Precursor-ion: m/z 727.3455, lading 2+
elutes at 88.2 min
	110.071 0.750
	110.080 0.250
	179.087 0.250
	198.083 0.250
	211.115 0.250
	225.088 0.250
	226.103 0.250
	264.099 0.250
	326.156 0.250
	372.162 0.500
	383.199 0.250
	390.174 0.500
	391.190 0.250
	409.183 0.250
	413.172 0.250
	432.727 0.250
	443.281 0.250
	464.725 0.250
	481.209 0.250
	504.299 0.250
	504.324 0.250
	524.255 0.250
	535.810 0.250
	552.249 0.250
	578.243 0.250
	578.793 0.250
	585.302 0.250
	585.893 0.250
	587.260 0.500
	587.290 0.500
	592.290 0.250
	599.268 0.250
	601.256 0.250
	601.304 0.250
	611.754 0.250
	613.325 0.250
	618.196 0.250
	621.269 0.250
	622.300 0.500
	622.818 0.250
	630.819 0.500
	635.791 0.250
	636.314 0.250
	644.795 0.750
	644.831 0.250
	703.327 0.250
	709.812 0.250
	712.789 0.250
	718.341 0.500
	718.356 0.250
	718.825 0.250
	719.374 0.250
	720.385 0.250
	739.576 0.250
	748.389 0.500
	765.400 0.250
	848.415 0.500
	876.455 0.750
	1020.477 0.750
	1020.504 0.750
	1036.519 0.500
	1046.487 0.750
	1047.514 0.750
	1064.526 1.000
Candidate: (+57.02)-KRENYQSTHSF
Confidence: 50%
Alternative assignments: K(+57.02)RENYQSTHSF (prob. 15%); KRE(+57.02)NYQSTHSF (prob. 5%); other (prob. 30%)
Observed mass: 1452.676 Da
Assignments (best match): immonium H 110.07, y3-H2O 372.16, y3 390.17, a3 443.28, b8-NH3++ 524.26, y5 578.24, b4 585.30, b9-H2O++ 592.29, b9++ 601.30, b10-H2O++ 635.79, b10-NH3++ 636.31, b10++ 644.80, p-H2O++ 718.34, p-NH3++ 718.83, a5 720.39, b5 748.39, b6 876.46, a8 1036.52, b8-H2O 1046.49, b8-NH3 1047.51, b8 1064.53

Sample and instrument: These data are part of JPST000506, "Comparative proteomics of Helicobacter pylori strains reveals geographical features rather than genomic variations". Recorded for this sample: organism: Helicobacter pylori. Cleavage enzyme: trypsin.